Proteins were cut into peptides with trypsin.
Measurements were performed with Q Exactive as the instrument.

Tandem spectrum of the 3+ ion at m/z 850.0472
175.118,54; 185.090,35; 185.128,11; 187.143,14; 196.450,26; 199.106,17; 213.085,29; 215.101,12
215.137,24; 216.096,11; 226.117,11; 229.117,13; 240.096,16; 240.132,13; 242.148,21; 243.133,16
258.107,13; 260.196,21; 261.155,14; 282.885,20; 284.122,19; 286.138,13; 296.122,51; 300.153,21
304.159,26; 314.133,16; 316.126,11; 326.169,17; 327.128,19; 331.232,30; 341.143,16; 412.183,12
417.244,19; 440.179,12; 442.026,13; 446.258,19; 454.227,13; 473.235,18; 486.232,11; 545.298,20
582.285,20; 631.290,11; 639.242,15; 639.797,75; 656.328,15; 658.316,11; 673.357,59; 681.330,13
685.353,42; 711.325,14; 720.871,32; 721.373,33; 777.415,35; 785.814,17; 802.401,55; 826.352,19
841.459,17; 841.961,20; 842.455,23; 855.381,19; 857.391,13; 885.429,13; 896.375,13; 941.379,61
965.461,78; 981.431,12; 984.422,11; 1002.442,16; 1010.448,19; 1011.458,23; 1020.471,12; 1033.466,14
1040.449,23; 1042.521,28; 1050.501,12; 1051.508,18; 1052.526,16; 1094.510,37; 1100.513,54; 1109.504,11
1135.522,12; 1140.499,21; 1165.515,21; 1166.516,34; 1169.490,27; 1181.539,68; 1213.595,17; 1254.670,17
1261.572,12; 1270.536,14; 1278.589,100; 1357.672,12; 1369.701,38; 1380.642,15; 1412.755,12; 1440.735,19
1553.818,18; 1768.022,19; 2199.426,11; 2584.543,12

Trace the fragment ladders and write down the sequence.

Taking the precursor at m/z 850.0472 with its charge of 3+, we get a neutral mass of 2547.120 Da.

Stepping through the y ions from the C-terminus, beginning from water plus a proton (19.018):
y1 175.118: +156.100 = R
y2 304.159: +129.041 = E
y3 417.244: +113.085 = L/I
y4 545.298: +128.054 = Q
y5 673.357: +128.059 = Q
y6 802.401: +129.044 = E
y7 965.461: +163.060 = Y
y8 1094.510: +129.049 = E
y9 1181.539: +87.029 = S
y10 1278.589: +97.050 = P
Last y ion to MH+: 1269.54 = a gap, left open

The b-ion series, read from the N-terminus, with a start of 1.007 (one proton):
b(n) 454.227: +453.220 = a gap, left open
b(n) 582.285: +128.058 = Q
b(n) 711.325: +129.040 = E
b(n) 826.352: +115.027 = D
b(n) 941.379: +115.027 = D
b(n) 1040.449: +99.070 = V
b(n) 1169.490: +129.041 = E
b(n) 1270.536: +101.046 = T

What the steps support is <gap 453.220>QEDDVETPSEYEQQLER; they leave the rest open. L stands for leucine or isoleucine, which have the same mass.

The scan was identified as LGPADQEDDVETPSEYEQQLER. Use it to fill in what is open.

LGPAD accounts for the 453.220 gap (calc. 453.222).
The whole peptide comes to 2547.125 Da, against 2547.120 measured.

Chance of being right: 0.99
Peak annotations:
m/z 175.118: y1
m/z 304.159: y2
m/z 417.244: y3
m/z 545.298: y4
m/z 673.357: y5
m/z 802.401: y6
m/z 965.461: y7
m/z 1094.510: y8
m/z 1181.539: y9
m/z 1278.589: y10
m/z 639.797: y10^2
m/z 454.227: b5
m/z 582.285: b6
m/z 711.325: b7
m/z 826.352: b8
m/z 941.379: b9
m/z 1040.449: b10
m/z 1169.490: b11
m/z 1270.536: b12
m/z 656.328: y5-NH3
m/z 1261.572: y10-NH3
m/z 631.290: y10-NH3^2
m/z 226.117: internal GPA
m/z 284.122: internal PAD
m/z 286.138: internal TPS
m/z 296.122: internal PSE-H2O
m/z 314.133: internal PSE
m/z 341.143: internal GPAD
m/z 412.183: internal PADQ
Looks chimeric with: SKQEALRNDLVDALK (2+, m/z 850.47): y2 260.196, y3 331.232, y4 446.258, b4 473.235, b9 1042.521, b11 1254.670, b12 1369.701, b13 1440.735, b14 1553.818